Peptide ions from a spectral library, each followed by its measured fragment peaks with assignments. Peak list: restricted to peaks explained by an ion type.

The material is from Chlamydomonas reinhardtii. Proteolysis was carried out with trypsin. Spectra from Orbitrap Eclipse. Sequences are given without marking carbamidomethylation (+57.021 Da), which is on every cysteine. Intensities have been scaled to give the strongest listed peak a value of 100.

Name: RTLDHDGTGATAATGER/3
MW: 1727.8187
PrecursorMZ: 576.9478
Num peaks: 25
175.119 9 y1+
312.166 22 b5++
361.183 11 y3+
369.680 52 b6++
398.191 35 b7++
439.709 39 b8-H2O++
448.714 19 b8++
462.230 19 y4+
468.220 33 b9-H2O++
477.225 31 b9++
486.267 28 b4+
503.739 8 b10-H2O++
512.744 45 b10++
533.268 43 y5+
554.262 23 b11-H2O++
563.267 22 b11++
570.943 100 parent-H2O+++
598.785 8 b12++
604.305 48 y6+
623.327 11 b5+
705.352 60 y7+
776.390 26 y8+
833.411 45 y9+
934.457 12 y10+
991.478 20 y11+
Estimated confidence: 0.99

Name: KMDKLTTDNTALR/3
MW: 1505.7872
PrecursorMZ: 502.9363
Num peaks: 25
175.119 8 y1+
244.129 5 DK internal
288.203 6 y2+
359.240 20 y3+
375.170 6 b3+
458.726 6 b8-NH3++
460.288 20 y4+
467.239 11 b8++
485.254 7 b4-H2O+
488.255 7 MDKL internal
496.933 17 parent-H2O+++
497.262 100 parent-NH3+++
557.304 4 y5-NH3+
566.820 6 y10++
574.331 33 y5+
624.333 15 y11++
672.335 4 y6-NH3+
680.848 6 y12-H2O++
689.358 28 y6+
689.854 43 y12++
717.396 3 b6+
790.405 26 y7+
873.443 3 y8-H2O+
891.453 28 y8+
1004.537 14 y9+
Estimated confidence: 0.99